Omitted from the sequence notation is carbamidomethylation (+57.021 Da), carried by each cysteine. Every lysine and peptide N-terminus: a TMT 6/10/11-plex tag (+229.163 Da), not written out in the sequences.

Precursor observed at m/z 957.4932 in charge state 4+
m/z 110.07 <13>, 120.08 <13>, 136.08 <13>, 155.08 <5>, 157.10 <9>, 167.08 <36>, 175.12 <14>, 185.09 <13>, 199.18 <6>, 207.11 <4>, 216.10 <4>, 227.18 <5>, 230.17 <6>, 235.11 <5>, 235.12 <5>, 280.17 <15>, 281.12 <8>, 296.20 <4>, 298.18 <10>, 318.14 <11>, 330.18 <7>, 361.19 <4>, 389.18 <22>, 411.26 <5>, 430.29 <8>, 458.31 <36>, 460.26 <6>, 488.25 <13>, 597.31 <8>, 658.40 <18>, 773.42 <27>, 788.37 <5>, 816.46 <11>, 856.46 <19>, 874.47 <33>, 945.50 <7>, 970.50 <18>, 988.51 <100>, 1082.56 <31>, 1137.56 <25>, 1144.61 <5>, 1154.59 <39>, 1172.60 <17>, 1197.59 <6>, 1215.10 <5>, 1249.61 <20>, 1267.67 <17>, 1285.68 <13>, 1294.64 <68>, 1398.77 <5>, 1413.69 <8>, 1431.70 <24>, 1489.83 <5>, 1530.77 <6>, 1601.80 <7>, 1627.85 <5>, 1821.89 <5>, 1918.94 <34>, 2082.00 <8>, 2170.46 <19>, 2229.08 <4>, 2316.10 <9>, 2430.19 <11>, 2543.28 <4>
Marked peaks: y1 +R at 175.12; y4 +AVI at 458.31; y8 at 816.46; y9 +E at 945.50; y10 +H at 1082.56; y11 +D at 1197.59; y12 +P at 1294.64; y13 +H at 1431.70; y14 +V at 1530.77; y15 +A at 1601.80; y17 +GY at 1821.89; y18 +P at 1918.94; y19 +Y at 2082.00; y20 +F at 2229.08; y21 +S at 2316.10; y22²⁺ +I at 1215.10; b2 +SL at 430.29; b4 +ID at 658.40; b5 +D at 773.42; b6 +T at 874.47; b7 +N at 988.51; b9 +PS at 1172.60; b10 +L at 1285.68; b11 +I at 1398.77; y13-H2O at 1413.69; b6-H2O at 856.46; b7-H2O at 970.50; b9-H2O at 1154.59; b10-H2O at 1267.67; a9 at 1144.61; int PG at 155.08; int PS-CO at 157.10; int PS-H2O at 167.08; int PS at 185.09; int LI-CO at 199.18; int SF-CO at 207.11; int TN at 216.10; int LI at 227.18; int SF at 235.11; int HP at 235.12; int PSL-H2O at 280.17; int PSL at 298.18; int YPG at 318.14; int PGYA at 389.18; int PSLI at 411.26; int PGYAV at 488.25; imm(H) at 110.07; imm(F) at 120.08; imm(Y) at 136.08; cleaved tag at 230.17
Putative peptide: SLIDDTNPSLIISFYPGYAVHPDHEATADAVIR [0.99]
Mass error: +0.5 ppm; Intensity explained: 86%; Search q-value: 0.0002

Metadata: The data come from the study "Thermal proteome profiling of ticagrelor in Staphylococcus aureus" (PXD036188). The sample derives from Staphylococcus aureus. Sample details: tmt mix: ticagrelor doses and temperatures (2D thermal proteome profiling). The digest was prepared with trypsin. Instrument: Q Exactive.